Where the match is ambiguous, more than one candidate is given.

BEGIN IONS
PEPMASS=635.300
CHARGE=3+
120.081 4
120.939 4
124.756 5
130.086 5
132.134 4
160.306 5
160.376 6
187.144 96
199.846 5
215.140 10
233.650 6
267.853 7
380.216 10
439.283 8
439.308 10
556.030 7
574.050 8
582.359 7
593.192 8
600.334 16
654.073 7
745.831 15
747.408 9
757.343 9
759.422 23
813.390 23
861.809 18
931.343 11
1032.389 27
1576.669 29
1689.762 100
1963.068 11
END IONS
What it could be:
  TILSSETM(ox)DIPDSVTIK plus a calcium ion in place of two protons (+37.947 Da), site not determined - 40%
Fragment annotation:
759.422	y7
380.216	y7^2
1576.669	y14
1689.762	y15
215.140	b2
1032.389	b9
130.086	y1-NH3
187.144	a2

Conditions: The sample was obtained from Arabidopsis thaliana. The sample: strain: Col-0; extract: anti-YFP co-immunoprecipitate. Proteins were proteolysed with trypsin. Instrument of acquisition: Q Exactive. Fragment peaks have been charge-reduced to 1+ wherever their charge could be determined.